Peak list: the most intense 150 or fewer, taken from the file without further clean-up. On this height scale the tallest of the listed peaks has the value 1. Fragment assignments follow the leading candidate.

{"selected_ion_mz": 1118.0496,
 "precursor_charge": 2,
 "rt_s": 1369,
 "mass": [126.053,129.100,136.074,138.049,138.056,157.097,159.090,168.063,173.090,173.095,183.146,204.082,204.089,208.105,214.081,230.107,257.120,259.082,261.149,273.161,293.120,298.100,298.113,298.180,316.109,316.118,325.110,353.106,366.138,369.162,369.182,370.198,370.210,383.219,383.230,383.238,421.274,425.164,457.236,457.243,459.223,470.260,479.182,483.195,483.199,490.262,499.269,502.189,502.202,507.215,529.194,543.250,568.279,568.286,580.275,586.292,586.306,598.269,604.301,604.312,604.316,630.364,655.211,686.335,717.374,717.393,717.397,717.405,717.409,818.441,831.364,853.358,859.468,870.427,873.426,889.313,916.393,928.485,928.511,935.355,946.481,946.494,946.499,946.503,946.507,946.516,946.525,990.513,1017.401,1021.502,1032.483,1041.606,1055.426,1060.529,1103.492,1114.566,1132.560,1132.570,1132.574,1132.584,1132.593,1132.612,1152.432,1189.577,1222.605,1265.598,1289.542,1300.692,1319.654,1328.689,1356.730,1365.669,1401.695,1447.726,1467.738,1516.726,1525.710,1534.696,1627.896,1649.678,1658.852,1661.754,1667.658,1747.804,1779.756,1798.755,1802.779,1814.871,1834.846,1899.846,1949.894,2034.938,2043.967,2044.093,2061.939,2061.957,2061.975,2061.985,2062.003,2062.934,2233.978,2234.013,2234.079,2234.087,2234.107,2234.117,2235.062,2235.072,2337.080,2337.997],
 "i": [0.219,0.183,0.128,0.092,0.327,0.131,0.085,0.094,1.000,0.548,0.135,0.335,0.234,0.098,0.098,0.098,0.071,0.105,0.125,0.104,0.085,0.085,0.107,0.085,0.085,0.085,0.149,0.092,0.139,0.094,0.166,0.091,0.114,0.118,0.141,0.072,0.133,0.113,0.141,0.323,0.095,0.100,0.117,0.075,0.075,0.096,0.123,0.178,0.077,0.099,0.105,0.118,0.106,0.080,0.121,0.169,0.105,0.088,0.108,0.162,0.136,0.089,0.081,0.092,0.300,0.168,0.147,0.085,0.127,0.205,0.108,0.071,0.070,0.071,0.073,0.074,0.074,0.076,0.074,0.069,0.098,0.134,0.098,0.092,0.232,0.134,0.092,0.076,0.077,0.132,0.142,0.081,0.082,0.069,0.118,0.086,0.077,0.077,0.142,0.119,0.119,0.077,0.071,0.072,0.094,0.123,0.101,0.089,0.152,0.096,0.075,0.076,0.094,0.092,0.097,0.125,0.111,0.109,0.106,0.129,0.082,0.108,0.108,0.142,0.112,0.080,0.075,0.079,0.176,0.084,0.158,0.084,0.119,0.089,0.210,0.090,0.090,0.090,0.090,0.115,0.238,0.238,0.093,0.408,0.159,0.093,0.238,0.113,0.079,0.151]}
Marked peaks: 173.090 y2 +PG | 383.230 y4 +PL | 470.260 y5 +S | 1103.492 y12 | 1289.542 y13 +W | 457.243 b5 | 604.312 b6 +F | 717.393 b7 +I | 818.441 b8 +T | 946.499 b9 +Q | 1132.574 b10 +W | 1189.577 b11 +G | 1447.726 b13 +EE | 1534.696 b14 +S | 1949.894 b19 | 586.292 b6-H2O | 928.485 b9-H2O | 1114.566 b10-H2O | 1516.726 b14-H2O | 1661.754 b16-NH3 | 831.364 b16-NH3++ | 1747.804 b17-H2O | 1834.846 b18-H2O | 157.097 a2 | 2235.062 precursor | 273.161 int SGK | 298.100 int GEE-H2O | 298.180 int SPL | 316.118 int GEE | 370.210 int PSGK | 490.262 int FITQ | 502.189 int WGEE | 630.364 int PSGKFI | 159.090 imm(W)
Rank 1: SPSGKFITQWGEESSGSSPLPG
P(correct): 99%
Also possible: none
Calculated mass: 2234.0491 Da | Bond coverage: 13 of 21 | Protein: Peptidyl-glycine alpha-amidating monooxygenase (PAM, P19021) | Protein positions: 660-681 | Observed mass: 2234.085 Da | Order not fixed by the main ion series: S1-K5, S15-S17, P21-G22

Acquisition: Species: Homo sapiens. Recorded for this sample: run type: fraction series; strain: IHW09061; material: HLA-homozygous B lymphoblastoid cells; medium: RPMI with 15% fetal bovine serum and sodium pyruvate; extract: HLA-DQ-bound peptides (SPVL3 antibody affinity eluate); fraction: RP-HPLC fraction 22. Sample preparation did not include digestion with a protease. Measurements were performed with TripleTOF 5600 as the instrument.